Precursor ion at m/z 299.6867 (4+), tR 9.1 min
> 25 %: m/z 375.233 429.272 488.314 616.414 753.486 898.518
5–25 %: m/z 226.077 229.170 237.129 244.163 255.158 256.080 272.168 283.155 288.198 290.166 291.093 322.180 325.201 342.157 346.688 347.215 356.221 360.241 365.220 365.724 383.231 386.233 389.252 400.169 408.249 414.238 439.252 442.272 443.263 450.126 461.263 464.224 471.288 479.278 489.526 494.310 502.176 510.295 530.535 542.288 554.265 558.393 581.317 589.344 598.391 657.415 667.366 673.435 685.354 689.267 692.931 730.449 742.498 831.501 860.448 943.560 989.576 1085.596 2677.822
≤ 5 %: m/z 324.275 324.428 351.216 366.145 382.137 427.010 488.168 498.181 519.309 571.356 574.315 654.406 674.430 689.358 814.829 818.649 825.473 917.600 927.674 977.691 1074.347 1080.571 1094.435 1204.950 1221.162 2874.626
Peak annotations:
y4	488.31
y3	375.23
y5	616.41
y7++	365.72
y2	288.20
y7	730.45
b3-H2O	347.22
b2	237.13
y5-H2O	598.39
y7+++	244.16
int(GGKI)	356.22
y6	673.44
b3	365.22
y8	831.50
y4-NH3	471.29
int(VKTG)	386.23
y6 M+1	674.43
Peptide call: HVKTGGKISLR (prob. 99%)
Mods: none
Elemental formula: C52H94N18O14
Error: -1.7 ppm
Share of listed intensity explained: 37%
Bonds covered: 8 of 10
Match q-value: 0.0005
Order not shown by the fragments: H1-V2, L10-R11

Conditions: The sample was taken from Homo sapiens. Recorded for this sample: material: pleural effusion cells; clinical group: epithelioid malignant pleural mesothelioma; extract: HLA class I peptides (W6/32 immunoprecipitation). Peptides analyzed as is, no protease digest. Mass spectrometer used: Bruker Daltonics timsTOF series.